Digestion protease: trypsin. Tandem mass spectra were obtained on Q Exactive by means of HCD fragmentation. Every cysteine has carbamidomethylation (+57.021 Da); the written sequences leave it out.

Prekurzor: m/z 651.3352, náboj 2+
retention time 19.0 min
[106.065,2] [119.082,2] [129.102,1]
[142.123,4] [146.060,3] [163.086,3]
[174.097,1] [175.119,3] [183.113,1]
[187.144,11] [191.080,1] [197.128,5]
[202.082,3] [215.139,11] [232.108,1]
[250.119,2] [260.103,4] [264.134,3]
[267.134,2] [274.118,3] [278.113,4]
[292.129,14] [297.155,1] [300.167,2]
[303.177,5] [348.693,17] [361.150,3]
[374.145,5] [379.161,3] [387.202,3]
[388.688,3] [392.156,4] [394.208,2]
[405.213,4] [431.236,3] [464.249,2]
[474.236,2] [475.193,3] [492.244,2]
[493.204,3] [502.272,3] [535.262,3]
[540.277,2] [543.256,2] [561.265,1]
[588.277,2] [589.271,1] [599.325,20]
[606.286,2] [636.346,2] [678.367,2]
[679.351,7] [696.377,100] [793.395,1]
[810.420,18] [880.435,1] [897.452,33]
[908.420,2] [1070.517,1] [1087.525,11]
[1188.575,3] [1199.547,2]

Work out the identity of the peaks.
175.119 is y1, 187.144 is a2, 197.128 is b2-H2O, 202.082 is internal-SN, 215.139 is b2, 250.119 is internal-W[Trp->Kynurenin]S-CO, 260.103 is internal-W[Trp->Kynurenin]S-H2O, 264.134 is internal-TW[Trp->Kynurenin]-CO, 274.118 is internal-TW[Trp->Kynurenin]-H2O, 278.113 is internal-W[Trp->Kynurenin]S, 292.129 is internal-TW[Trp->Kynurenin], 297.155 is internal-PAQ, 300.167 is y6 2+, 303.177 is y3, 348.693 is y7 2+, 361.150 is internal-TW[Trp->Kynurenin]S-H2O, 374.145 is internal-W[Trp->Kynurenin]SN-H2O, 379.161 is internal-TW[Trp->Kynurenin]S, 387.202 is b3-H2O, 392.156 is internal-W[Trp->Kynurenin]SN, 394.208 is internal-PPAQ, 405.213 is b3, 431.236 is y4, 464.249 is a4, 474.236 is b4-H2O, 492.244 is b4, 493.204 is internal-TW[Trp->Kynurenin]SN, 502.272 is y5, 535.262 is y10-H2O 2+, 588.277 is b5-H2O, 599.325 is y6, 606.286 is b5, 679.351 is y7-NH3, 696.377 is y7, 793.395 is y8-NH3, 810.420 is y8, 897.452 is y9, 1087.525 is y10, 1188.575 is y11

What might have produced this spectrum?
ITW[Trp->Kynurenin]SNPPAQGAR, 90%

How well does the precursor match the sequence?
Since the calculated m/z is 651.3335, the error works out to +2.6 ppm.

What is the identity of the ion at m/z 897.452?
For m/z 897.452, the assignment is y9: the last 9 residues (SNPPAQGAR), charge 1+.

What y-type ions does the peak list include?
y1, y3, y4, y5, y6, y7, y8, y9, y10 and y11.